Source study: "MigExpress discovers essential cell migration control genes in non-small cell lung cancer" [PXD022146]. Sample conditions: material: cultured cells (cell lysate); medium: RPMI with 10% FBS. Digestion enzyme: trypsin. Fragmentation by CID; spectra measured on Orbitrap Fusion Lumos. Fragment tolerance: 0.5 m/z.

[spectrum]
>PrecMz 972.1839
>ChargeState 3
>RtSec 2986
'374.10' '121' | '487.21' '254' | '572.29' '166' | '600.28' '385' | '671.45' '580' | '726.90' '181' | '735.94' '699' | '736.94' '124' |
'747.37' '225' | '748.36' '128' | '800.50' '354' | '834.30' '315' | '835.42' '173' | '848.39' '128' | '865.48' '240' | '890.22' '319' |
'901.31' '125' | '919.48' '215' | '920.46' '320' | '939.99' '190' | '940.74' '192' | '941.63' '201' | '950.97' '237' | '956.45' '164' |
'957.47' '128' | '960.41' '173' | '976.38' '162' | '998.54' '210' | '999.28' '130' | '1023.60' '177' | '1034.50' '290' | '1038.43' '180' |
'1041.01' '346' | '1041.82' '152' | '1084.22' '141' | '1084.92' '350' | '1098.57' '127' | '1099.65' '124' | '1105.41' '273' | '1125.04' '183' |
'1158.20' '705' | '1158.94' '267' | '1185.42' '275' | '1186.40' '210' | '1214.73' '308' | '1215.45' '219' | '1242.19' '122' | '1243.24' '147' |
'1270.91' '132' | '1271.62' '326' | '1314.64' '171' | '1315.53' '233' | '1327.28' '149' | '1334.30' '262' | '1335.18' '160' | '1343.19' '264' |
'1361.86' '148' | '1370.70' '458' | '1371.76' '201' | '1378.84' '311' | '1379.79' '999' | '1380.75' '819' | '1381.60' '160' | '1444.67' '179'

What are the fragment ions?
834.30 -> y(8) | 1038.43 -> y(10) | 1185.42 -> y(11) | 671.45 -> y(12)^2 | 735.94 -> y(13)^2 | 800.50 -> y(14)^2 | 998.54 -> y(18)^2 | 1034.50 -> y(19)^2 | 1084.92 -> y(20)^2 | 1158.20 -> y(21)^2 | 1214.73 -> y(22)^2 | 1271.62 -> y(23)^2 | 1314.64 -> y(24)^2 | 374.10 -> b(2) | 487.21 -> b(3) | 600.28 -> b(4) | 747.37 -> b(5) | 848.39 -> b(6) | 919.48 -> b(7) | 976.38 -> b(8) | 1315.53 -> b(11) | 1444.67 -> b(12) | 865.48 -> b(14)^2 | 1041.01 -> b(17)^2 | 1125.04 -> b(19)^2 | 1242.19 -> b(21)^2 | 1327.28 -> b(23)^2 | 1370.70 -> b(24)^2 | 572.29 -> a(4) | 748.36 -> b(5)+i | 835.42 -> y(8)+i | 1186.40 -> y(11)+i

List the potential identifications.
[+229.1629]-GSLLFTAGPLEEERFGFPAFSGISR - confident, 99%

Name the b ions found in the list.
b2, b3, b4, b5, b6, b7, b8, b11, b12, b14, b17, b19, b21, b23 and b24.

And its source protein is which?
Biliverdin reductase A (BLVRA, P53004), residues 148 to 172.